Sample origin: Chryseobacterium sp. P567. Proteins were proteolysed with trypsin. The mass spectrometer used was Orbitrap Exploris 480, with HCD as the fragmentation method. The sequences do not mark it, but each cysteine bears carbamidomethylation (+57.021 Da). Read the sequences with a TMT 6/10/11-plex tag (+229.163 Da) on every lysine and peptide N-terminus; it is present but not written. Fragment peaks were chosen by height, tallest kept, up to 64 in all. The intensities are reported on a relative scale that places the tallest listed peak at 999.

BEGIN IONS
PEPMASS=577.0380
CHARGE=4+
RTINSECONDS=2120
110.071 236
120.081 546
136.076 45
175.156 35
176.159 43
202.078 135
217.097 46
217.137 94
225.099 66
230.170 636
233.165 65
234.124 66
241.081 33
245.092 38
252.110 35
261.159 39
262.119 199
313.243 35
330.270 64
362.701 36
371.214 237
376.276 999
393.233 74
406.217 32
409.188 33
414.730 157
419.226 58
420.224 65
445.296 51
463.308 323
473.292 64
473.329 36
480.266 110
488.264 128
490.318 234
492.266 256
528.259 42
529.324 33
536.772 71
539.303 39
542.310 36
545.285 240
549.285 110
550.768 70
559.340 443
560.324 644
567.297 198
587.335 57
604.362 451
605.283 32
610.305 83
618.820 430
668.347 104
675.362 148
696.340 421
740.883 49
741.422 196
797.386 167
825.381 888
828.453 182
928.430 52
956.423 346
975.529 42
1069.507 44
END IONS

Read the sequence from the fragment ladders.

Precursor at m/z 577.0380 and 4+, hence neutral mass 2304.123 Da.

y fragments, read from the C-terminus, starting with one water and one proton (19.018):
y1 376.276: +357.258 = K(+229.16)
y2 490.318: +114.042 = N
y3 604.362: +114.044 = N
y4 741.422: +137.060 = H
y5 828.453: +87.031 = S
y6 975.529: +147.076 = F
From the final y ion to the full peptide (MH+): 1329.60 = a gap that this step does not resolve

b ladder as read from the N-terminus, with a proton (1.007) as the base:
b1 393.233: +392.226 = Y with the terminal +229.16
b2 480.266: +87.033 = S
b3 567.297: +87.031 = S
b4 696.340: +129.043 = E
b5 825.381: +129.041 = E
b6 956.423: +131.042 = M
b7 1069.507: +113.084 = L/I

Given the precursor mass, the b ion at 1069.507 and the y ion at 975.529 break bonds that are 261.10 apart: maybe F + N; order not shown

Partial sequence: YSSEEML<gap 261.10>FSHNNK. I and L are not distinguished.

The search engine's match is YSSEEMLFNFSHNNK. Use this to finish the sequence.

261.10 = FN (calculated 261.111)
Peptide mass: 2304.125 Da (calculated).

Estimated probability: 99%
Assignments:
y1	376.276
y2	490.318
y3	604.362
y4	741.422
y4²⁺	371.214
y5	828.453
y5²⁺	414.730
y6	975.529
y6²⁺	488.264
y7²⁺	545.285
y8²⁺	618.820
y9²⁺	675.362
y10²⁺	740.883
b1	393.233
b2	480.266
b3	567.297
b4	696.340
b5	825.381
b6	956.423
b7	1069.507
y2-NH3	473.292
y3-NH3	587.335
y4-NH3²⁺	362.701
y5-NH3²⁺	406.217
y7-NH3²⁺	536.772
y8-NH3²⁺	610.305
b3-H2O	549.285
a3	539.303
a4	668.347
a5	797.386
a6	928.430
internal SH	225.099
internal LF-CO	233.165
internal FN-CO	234.124
internal HN	252.110
internal LF	261.159
internal FN	262.119
internal FNF	409.188
imm H	110.071
imm F	120.081
imm Y	136.076
whole tag	230.170